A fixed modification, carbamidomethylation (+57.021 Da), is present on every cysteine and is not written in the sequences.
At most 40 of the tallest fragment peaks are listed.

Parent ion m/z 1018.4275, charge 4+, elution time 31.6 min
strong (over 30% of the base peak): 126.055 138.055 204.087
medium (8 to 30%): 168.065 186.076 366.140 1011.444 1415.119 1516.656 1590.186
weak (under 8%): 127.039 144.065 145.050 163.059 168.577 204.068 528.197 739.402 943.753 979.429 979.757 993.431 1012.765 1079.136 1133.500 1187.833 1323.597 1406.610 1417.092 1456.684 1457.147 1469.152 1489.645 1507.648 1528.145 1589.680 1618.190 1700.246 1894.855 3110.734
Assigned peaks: -
Putative peptide: no confident match

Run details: Species: Mus musculus. Sample conditions: material: primary myoblasts; genotype: floxed control (Tnf flox); time: 2 days differentiation; extract: cytoplasmic protein fraction. The protease here was trypsin. Acquisition: HCD on Orbitrap Exploris 480.